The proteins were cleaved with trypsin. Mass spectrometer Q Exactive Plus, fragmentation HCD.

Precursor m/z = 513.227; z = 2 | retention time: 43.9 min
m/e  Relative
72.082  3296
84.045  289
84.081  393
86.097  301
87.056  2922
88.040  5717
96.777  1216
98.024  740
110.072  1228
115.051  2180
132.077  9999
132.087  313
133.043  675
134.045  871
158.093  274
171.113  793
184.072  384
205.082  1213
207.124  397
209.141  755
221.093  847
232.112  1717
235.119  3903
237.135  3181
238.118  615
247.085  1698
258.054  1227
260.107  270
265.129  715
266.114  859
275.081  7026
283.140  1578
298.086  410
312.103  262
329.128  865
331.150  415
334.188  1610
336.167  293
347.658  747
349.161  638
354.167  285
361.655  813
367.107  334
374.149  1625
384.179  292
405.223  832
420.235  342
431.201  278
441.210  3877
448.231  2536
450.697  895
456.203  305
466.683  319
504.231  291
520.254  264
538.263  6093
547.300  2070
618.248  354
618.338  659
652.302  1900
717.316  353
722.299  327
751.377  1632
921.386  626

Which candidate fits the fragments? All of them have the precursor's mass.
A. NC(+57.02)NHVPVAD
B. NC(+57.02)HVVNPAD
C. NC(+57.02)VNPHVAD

Which one? C, NC(+57.02)VNPHVAD.

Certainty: near certain
Explained peaks:
m/z 72.082: imm(V)
m/z 87.056: a1
m/z 88.040: imm(D)
m/z 110.072: imm(H)
m/z 133.043: imm(C(cam))
m/z 134.045: y1
m/z 171.113: VA internal
m/z 205.082: y2
m/z 207.124: PH-CO internal
m/z 209.141: HV-CO internal
m/z 232.112: C(+57.02)V-CO internal
m/z 235.119: PH internal
m/z 237.135: HV internal
m/z 247.085: a2
m/z 258.054: b2-NH3
m/z 260.107: C(+57.02)V internal
m/z 275.081: b2
m/z 334.188: PHV internal
m/z 349.161: NPH internal
m/z 361.655: b6++
m/z 374.149: b3
m/z 405.223: PHVA internal
m/z 441.210: y4
m/z 448.231: VNPH internal
m/z 456.203: y8++
m/z 520.254: y5-H2O
m/z 538.263: y5
m/z 652.302: y6
m/z 722.299: b6
m/z 751.377: y7